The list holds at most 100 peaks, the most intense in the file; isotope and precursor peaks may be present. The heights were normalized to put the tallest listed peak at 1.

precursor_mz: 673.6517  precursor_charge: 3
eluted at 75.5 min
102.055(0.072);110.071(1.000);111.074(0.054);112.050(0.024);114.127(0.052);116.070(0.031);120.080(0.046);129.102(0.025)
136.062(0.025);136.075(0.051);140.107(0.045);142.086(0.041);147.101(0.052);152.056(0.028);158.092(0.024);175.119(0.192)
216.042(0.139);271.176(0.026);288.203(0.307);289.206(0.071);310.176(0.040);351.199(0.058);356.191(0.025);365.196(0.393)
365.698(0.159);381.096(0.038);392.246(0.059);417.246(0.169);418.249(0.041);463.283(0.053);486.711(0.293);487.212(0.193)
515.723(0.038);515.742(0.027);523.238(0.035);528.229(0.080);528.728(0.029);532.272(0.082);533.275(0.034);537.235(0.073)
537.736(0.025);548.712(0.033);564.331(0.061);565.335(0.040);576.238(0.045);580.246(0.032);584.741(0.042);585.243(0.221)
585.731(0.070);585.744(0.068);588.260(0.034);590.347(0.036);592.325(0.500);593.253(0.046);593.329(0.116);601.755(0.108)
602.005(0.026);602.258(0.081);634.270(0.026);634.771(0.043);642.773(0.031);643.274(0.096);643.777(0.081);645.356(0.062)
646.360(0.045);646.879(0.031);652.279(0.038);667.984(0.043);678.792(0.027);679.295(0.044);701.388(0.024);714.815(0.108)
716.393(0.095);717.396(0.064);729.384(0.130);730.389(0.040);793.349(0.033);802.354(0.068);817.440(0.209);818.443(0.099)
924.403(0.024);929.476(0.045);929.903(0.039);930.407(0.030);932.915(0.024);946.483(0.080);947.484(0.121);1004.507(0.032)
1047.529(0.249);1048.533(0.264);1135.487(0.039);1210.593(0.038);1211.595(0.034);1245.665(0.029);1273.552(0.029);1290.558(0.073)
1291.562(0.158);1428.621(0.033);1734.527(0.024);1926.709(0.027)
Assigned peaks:
102.06	Imm-E
110.07	Imm-H
111.07	Imm-H M+1
136.08	Imm-Y
158.09	y1-NH3
175.12	y1
216.04	Imm-Y(ph)
271.18	y2-NH3
288.20	y2
289.21	y2 M+1
356.19	b4-H2O^2
365.20	b4^2
365.70	b4^2 M+1
381.10	internal HY[+79.9663]
392.25	b1
417.25	y3
418.25	y3 M+1
463.28	b2
486.71	b5^2
487.21	b5^2 M+1
528.23	b6-H2O^2
528.73	b6-H2O^2 M+1
532.27	y4
533.28	y4 M+1
537.24	b6^2
537.74	b6^2 M+1
564.33	a3
565.34	a3 M+1
592.33	b3
593.33	b3 M+1
601.76	b7^2
602.26	b7^2 M+1
643.27	b8-H2O^2
643.78	b8-H2O^2 M+1
645.36	y5
646.36	y5 M+1
652.28	b8^2
678.79	b9-H2O^2
679.30	b9-H2O^2 M+1
701.39	a4
716.39	y6
717.40	y6 M+1
729.38	b4
730.39	b4 M+1
817.44	y7
818.44	y7 M+1
946.48	y8
1047.53	y9
1048.53	y9 M+1
1290.56	y10
Likeliest peptide: [+304.2071]-SAEHY[+79.9663]TETALDEIR - very high, 99%
Chemical formula: C77[13C]7H133N20[15N]2O33P
Calculated monoisotopic mass: 2017.9319 Da
Mass error: +0.7 ppm
Intensity explained: 73%
Protein: SRSF protein kinase 1 (SRPK1, Q96SB4)
Species: Homo sapiens
Precursor neutral mass: 2017.933 Da
Residues whose order the peaks leave open: none

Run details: The sample is from Homo sapiens. Recorded for this sample: strain: SU.86.86; material: pancreatic cancer cells. Proteins were digested with trypsin. Acquisition details: instrument Orbitrap Exploris 480, fragmentation HCD.